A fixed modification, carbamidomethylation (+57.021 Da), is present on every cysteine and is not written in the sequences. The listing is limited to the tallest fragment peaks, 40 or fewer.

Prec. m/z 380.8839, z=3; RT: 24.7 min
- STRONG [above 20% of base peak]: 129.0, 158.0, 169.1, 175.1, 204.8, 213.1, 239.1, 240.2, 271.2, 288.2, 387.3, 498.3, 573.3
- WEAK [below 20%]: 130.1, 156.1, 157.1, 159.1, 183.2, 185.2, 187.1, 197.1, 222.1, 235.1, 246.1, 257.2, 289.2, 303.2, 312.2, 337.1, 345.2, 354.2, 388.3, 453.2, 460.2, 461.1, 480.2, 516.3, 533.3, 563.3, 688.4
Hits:
1. KQPVDGEVLR: very strong
Modifications: none
Chemical formula: C49H85N15O16
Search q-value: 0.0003
Measured neutral mass: 1139.630 Da
Residues whose order the peaks leave open: K1-Q2
Fragment matches: 129.0 is b2(2+), 175.1 is y1, 239.1 is b2-H2O, 240.2 is b2-NH3, 257.2 is b2, 271.2 is y2-NH3, 288.2 is y2, 345.2 is y6(2+), 354.2 is b3, 387.3 is y3, 388.3 is y3 isotope, 453.2 is b4, 516.3 is y4, 573.3 is y5, 688.4 is y6

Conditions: Species listed for the study: Rhizobium sp. Leaf68 and Sphingomonas sp. Leaf257. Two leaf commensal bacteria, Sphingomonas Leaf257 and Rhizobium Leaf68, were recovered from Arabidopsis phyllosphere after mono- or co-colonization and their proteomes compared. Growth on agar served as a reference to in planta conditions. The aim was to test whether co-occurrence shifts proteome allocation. enzyme=trypsin. Run on Orbitrap Fusion, fragmented with HCD. MS2 resolution: low (0.5 m/z tolerance).